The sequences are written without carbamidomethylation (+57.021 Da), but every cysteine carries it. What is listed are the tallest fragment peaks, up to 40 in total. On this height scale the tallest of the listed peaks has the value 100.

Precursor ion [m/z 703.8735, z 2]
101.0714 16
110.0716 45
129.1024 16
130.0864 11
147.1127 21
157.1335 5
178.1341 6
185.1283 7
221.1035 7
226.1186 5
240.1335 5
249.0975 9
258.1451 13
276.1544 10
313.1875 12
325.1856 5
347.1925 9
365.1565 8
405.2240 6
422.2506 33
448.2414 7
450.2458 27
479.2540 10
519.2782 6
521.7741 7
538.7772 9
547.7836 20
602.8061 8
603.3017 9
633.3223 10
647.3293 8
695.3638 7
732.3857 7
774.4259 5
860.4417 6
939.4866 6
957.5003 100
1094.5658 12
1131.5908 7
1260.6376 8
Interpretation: LAQHPQVNATAEK
Estimated confidence: high
Error: +0.8 ppm
Matched intensity: 92%
Backbone bonds with an ion: 12 of 12
From protein: Uncharacterized protein (FRAAL0364, Q0RTQ8)
Position in protein: 160-172
Peaks accounted for:
m/z 101.0714: imm. Q
m/z 110.0716: imm. H
m/z 129.1024: y(1)-H2O+
m/z 130.0864: y(1)-NH3+
m/z 147.1127: y(1)+
m/z 157.1335: a(2)+
m/z 185.1283: b(2)+
m/z 226.1186: int(PQ)
m/z 258.1451: y(2)-H2O+
m/z 276.1544: y(2)+
m/z 313.1875: b(3)+
m/z 325.1856: int(PQV)
m/z 347.1925: y(3)+
m/z 422.2506: a(4)+
m/z 448.2414: y(4)+
m/z 450.2458: b(4)+
m/z 479.2540: y(9)++
m/z 519.2782: y(5)+
m/z 521.7741: b(10)-H2O++
m/z 538.7772: y(10)-H2O++
m/z 547.7836: y(10)++
m/z 602.8061: y(11)-H2O++
m/z 603.3017: y(11)-NH3++
m/z 633.3223: y(6)+
m/z 647.3293: y(12)++
m/z 695.3638: precursor-NH3++
m/z 732.3857: y(7)+
m/z 774.4259: b(7)+
m/z 860.4417: y(8)+
m/z 939.4866: y(9)-H2O+
m/z 957.5003: y(9)+
m/z 1094.5658: y(10)+
m/z 1131.5908: b(11)+
m/z 1260.6376: b(12)+

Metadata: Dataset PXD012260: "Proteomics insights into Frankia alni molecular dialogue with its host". The sample comes from Frankia alni ACN14a. Recorded for this sample: strain: ACN14a. Digestion protease: trypsin. The instrument in this experiment was Q Exactive.